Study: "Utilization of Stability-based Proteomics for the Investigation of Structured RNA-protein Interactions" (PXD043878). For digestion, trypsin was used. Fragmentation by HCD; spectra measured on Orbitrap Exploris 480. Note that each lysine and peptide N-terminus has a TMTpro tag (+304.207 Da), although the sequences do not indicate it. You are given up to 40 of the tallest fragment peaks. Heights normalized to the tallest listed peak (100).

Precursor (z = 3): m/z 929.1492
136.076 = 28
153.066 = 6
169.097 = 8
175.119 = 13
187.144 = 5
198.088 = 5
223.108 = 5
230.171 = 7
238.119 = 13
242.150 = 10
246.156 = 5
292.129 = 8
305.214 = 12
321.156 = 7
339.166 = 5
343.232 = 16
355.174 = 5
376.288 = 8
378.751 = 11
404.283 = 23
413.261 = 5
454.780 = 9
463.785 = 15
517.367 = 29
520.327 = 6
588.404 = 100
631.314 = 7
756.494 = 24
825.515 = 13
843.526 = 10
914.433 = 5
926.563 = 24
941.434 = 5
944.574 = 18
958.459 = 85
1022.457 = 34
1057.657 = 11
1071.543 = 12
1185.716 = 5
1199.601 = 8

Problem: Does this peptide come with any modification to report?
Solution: Yes, report oxidation on M20.

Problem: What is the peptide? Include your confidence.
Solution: VLAPASTLQSSYQIPTENSM(+15.99)TAR - 0.99

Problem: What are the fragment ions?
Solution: [(175.119, "y1"), (246.156, "y2"), (1022.457, "y9"), (404.283, "b1"), (517.367, "b2"), (588.404, "b3"), (756.494, "b5"), (843.526, "b6"), (944.574, "b7"), (1057.657, "b8"), (1185.716, "b9"), (631.314, "y6-CH4SO"), (958.459, "y9-CH4SO"), (1071.543, "y10-CH4SO"), (1199.601, "y11-CH4SO"), (825.515, "b6-H2O"), (926.563, "b7-H2O"), (376.288, "a1"), (169.097, "int(AP)"), (242.150, "int(LQ)"), (292.129, "int(YQ)"), (136.076, "imm. Y"), (305.214, "intact tag")]